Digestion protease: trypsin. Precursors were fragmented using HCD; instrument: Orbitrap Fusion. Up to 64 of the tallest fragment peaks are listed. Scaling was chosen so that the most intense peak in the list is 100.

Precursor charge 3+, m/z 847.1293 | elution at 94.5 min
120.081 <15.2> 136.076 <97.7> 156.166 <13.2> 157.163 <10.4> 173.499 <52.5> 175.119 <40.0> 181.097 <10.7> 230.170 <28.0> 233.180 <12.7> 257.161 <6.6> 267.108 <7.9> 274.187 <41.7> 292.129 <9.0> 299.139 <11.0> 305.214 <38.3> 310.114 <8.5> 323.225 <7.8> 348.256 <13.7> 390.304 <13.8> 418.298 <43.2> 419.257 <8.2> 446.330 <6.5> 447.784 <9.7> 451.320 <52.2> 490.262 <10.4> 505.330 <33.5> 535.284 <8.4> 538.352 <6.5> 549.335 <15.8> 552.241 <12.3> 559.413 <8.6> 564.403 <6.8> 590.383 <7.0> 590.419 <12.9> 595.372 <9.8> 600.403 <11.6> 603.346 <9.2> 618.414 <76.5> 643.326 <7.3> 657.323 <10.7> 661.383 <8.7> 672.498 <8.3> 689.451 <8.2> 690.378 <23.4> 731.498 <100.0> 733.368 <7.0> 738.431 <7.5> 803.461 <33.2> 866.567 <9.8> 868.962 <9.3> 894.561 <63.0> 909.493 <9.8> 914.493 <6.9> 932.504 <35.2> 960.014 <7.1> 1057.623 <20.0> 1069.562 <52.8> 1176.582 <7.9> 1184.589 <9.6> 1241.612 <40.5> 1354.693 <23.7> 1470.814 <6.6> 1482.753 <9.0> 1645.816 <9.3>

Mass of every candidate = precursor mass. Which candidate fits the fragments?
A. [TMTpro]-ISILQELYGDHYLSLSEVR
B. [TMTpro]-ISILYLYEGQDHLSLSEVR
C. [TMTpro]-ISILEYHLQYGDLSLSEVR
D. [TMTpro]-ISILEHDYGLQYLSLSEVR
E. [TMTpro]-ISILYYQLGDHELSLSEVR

Candidate E: [TMTpro]-ISILYYQLGDHELSLSEVR.

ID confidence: 0.99
Identified fragments:
175.119	y(1)
274.187	y(2)
490.262	y(4)
603.346	y(5)
690.378	y(6)
803.461	y(7)
932.504	y(8)
1069.562	y(9)
535.284	y(9)(2+)
1184.589	y(10)
1241.612	y(11)
1354.693	y(12)
1482.753	y(13)
1645.816	y(14)
418.298	b(1)
505.330	b(2)
618.414	b(3)
731.498	b(4)
894.561	b(5)
1057.623	b(6)
1470.814	b(10)
868.962	b(12)(2+)
257.161	y(2)-NH3
914.493	y(8)-H2O
733.368	y(13)-NH3(2+)
600.403	b(3)-H2O
960.014	b(14)-H2O(2+)
390.304	a(1)
590.419	a(3)
866.567	a(5)
267.108	int(HE)
292.129	int(YQ)
310.114	int(GDH)
136.076	imm(Y)
305.214	tag ion